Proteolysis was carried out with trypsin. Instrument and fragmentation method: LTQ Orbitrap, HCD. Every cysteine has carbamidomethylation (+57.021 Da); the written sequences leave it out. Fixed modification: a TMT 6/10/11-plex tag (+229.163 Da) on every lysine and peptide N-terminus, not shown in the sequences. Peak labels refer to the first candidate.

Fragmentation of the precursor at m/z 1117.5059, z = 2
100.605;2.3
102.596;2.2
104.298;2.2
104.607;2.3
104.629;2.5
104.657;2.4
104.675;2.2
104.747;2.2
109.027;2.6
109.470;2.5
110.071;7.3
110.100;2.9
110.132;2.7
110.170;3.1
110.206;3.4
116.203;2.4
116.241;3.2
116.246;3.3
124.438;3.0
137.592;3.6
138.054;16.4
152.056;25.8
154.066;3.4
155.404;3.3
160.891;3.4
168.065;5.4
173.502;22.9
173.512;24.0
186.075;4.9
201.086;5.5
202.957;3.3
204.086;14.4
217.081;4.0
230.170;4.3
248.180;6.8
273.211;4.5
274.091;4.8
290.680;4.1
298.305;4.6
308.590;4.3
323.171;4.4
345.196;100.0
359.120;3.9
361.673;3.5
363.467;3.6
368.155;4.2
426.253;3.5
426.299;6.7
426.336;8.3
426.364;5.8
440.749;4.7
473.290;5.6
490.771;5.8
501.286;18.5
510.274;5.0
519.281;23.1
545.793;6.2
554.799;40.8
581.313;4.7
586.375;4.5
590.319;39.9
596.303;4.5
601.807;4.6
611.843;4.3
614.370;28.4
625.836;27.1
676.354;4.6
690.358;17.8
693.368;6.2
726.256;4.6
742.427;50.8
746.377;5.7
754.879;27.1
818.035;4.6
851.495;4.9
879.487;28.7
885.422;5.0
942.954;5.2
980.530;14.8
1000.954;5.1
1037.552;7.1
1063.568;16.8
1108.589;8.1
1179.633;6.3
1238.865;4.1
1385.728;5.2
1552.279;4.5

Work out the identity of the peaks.
345.196 [b1], 742.427 [b5], 554.799 [b9^2+], 590.319 [b10^2+], 879.487 [b6], 614.370 [b4], 754.879 [b13^2+], 625.836 [b11^2+], 501.286 [b3], 690.358 [b12^2+], 980.530 [b7], 1108.589 [b9], 110.071 [H immonium], 1037.552 [b8], 1179.633 [b10], 545.793 [b9-H2O^2+], 473.290 [a3], 201.086 [internal AE], 942.954 [b16^2+], 851.495 [a6], 581.313 [b10-H2O^2+], 726.256 [y6], 586.375 [a4], 230.170 [cleaved tag], 217.081 [y2-H2O]

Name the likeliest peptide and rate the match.
N[Deamidated]GVIQHTGAAAEEFNDDTD, probability 99%

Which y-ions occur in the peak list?
y6.

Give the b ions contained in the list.
b1, b3, b4, b5, b6, b7, b8, b9, b10, b11, b12, b13 and b16.